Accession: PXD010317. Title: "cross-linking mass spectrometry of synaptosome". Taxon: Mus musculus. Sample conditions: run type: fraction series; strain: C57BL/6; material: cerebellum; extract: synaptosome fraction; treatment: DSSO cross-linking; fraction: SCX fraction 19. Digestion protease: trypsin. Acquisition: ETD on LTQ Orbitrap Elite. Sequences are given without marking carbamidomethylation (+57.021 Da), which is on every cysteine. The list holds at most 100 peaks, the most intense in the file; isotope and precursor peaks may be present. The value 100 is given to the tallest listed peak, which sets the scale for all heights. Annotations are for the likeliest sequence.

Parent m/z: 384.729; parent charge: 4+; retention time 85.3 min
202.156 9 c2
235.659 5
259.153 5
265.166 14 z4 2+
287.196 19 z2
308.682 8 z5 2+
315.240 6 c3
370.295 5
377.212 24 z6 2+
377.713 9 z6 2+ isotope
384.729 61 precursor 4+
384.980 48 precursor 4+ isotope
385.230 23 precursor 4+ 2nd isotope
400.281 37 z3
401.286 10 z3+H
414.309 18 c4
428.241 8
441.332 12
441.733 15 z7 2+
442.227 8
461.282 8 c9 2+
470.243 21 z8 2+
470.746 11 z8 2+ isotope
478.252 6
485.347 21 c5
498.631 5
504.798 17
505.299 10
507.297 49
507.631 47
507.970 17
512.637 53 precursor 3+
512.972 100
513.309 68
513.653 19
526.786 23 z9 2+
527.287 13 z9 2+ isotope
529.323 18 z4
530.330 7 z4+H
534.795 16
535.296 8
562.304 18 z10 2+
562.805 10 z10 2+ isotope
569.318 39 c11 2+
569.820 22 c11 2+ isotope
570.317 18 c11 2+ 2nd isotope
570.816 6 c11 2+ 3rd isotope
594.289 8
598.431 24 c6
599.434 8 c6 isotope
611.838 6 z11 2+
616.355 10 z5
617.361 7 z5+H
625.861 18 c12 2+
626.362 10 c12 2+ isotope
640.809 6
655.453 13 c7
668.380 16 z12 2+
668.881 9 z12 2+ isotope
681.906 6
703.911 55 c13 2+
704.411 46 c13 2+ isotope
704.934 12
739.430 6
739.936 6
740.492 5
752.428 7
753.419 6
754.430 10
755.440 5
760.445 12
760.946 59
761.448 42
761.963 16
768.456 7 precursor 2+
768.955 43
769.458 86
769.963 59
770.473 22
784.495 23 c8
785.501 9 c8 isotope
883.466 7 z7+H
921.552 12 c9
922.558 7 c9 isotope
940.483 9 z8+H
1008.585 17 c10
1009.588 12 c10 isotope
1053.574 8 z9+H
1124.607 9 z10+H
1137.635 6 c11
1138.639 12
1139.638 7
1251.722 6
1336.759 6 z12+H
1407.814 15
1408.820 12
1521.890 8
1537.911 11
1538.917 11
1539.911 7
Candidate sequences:
* LALVALGEHSELRK	0.99
Share of listed intensity explained: 51% | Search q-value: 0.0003 | Protein: Voltage-dependent T-type calcium channel subunit alpha (Cacna1g, Q5SUF7) | Order not shown by the fragments: L1-A2